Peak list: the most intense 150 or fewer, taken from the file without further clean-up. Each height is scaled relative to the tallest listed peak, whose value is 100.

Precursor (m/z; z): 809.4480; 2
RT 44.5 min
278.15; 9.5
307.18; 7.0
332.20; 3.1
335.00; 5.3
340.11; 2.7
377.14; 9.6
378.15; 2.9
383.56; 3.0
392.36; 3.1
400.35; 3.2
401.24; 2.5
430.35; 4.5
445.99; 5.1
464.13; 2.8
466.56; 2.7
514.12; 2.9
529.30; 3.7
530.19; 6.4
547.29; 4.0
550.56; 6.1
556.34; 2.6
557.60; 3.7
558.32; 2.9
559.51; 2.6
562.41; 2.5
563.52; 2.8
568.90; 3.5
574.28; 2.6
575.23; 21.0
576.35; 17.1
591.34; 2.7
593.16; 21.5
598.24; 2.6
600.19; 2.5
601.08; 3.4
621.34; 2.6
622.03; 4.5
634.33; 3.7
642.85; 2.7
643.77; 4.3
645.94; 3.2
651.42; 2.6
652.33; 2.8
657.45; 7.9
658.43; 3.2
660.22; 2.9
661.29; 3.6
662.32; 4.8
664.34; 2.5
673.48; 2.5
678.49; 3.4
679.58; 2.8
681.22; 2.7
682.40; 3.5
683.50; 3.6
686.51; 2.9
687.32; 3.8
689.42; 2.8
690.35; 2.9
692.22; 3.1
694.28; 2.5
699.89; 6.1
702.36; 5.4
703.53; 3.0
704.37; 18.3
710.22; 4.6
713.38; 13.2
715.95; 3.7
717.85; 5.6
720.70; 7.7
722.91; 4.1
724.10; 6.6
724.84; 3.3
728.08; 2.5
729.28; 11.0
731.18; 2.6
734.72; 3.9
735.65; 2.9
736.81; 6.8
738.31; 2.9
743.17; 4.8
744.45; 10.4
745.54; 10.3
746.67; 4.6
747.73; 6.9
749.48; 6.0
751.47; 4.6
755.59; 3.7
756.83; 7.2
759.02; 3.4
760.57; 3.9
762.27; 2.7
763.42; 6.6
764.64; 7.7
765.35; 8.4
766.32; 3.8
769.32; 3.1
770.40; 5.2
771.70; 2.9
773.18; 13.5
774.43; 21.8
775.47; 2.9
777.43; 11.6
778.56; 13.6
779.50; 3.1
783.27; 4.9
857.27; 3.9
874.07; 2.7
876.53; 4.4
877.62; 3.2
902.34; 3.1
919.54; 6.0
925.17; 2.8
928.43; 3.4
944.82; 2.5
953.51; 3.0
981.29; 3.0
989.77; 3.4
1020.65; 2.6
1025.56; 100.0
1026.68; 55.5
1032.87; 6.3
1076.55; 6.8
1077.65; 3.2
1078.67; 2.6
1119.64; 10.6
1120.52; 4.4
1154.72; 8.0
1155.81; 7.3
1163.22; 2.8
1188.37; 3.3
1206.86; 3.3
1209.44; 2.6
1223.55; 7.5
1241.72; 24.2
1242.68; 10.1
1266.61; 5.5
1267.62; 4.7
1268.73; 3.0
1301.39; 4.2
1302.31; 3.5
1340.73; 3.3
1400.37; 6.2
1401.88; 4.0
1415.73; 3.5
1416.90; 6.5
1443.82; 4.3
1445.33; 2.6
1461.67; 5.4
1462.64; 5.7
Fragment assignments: b2 at 278.15, b3 at 377.14, b3 M+1 at 378.15, y4 at 430.35, b4 at 464.13, b5-18 at 575.23, b5 at 593.16, y6 at 657.45, y6 M+1 at 658.43, a6 at 662.32, b6 at 690.35, y7 at 744.45, y10 at 1025.56, y10 M+1 at 1026.68, y11 at 1154.72, y11 M+1 at 1155.81, y12 at 1241.72, y12 M+1 at 1242.68
Sequences that fit: {"[+57.0215]-YGVSEPLASNIIVAK": "good"}
Calculated mass: 1616.8774 Da
Matched intensity: 33%
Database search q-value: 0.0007
Precursor neutral mass: 1616.881 Da
Order not shown by the fragments: Y1-G2, L7-A8, N10-I11, I12-K15

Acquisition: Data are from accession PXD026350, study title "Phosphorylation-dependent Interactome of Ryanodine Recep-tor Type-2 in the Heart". Sample organism: Mus musculus. Proteins were digested with trypsin. Spectra were recorded on LTQ Orbitrap Discovery using CID fragmentation. Low-resolution MS/MS; allow 0.5 m/z on fragment masses.